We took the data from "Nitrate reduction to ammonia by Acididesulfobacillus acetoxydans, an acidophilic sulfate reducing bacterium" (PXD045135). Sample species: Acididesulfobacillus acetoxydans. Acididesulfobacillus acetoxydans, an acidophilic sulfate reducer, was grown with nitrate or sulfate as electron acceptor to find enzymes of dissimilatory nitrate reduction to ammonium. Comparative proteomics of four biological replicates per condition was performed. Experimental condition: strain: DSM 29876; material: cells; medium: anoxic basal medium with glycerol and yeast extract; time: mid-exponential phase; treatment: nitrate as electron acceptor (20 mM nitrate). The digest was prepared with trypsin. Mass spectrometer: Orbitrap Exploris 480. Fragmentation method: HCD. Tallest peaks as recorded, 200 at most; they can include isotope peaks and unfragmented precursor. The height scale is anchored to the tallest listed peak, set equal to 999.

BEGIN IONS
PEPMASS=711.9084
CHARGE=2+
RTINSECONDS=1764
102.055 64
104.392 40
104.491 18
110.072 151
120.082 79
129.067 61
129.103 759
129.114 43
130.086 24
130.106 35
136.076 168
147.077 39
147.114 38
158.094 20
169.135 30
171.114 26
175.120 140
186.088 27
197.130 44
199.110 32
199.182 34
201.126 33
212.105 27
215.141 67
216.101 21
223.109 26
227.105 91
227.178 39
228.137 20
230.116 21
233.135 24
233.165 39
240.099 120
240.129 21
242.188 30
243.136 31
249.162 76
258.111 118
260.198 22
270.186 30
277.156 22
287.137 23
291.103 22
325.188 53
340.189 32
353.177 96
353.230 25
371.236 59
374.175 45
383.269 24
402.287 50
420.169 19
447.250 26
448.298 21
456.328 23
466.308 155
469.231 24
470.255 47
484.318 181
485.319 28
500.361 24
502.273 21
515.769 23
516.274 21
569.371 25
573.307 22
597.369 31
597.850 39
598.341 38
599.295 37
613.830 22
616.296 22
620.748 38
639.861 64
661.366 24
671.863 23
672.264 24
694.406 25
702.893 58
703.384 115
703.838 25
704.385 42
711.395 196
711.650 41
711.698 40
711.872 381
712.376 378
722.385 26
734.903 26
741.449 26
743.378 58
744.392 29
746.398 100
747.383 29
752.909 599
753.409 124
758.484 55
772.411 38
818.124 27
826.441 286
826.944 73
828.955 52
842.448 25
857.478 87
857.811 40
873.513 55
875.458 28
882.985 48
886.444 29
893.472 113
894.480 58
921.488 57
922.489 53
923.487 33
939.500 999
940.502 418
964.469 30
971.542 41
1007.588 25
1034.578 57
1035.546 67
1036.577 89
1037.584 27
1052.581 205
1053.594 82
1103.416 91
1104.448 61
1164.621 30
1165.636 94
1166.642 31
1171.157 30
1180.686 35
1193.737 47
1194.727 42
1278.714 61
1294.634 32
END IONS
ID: ELKLPVYLYER
Match probability: 99%
Monoisotopic mass: 1421.7919 Da | Explained intensity: 30% | Cleavages seen: 6 of 10 | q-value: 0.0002 | Measured neutral mass: 1421.802 Da | Residues whose order the peaks leave open: E1-L2, Y7-E10
Labelled peaks:
102.055	a1+
129.114	Imm-R
136.076	Imm-Y
158.094	y1-NH3+
175.120	y1+
215.141	a2+
243.136	b2+
287.137	y2-NH3+
371.236	b3+
466.308	b4-H2O+
470.255	y7++
484.318	b4+
485.319	b4+ isotope
743.378	y5+
842.448	y6+
921.488	y7-H2O+
922.489	y7-H2O+ isotope
923.487	y7-H2O+ 2nd isotope
939.500	y7+
940.502	y7+ isotope
1034.578	y8-H2O+
1035.546	y8-NH3+
1052.581	y8+
1180.686	y9+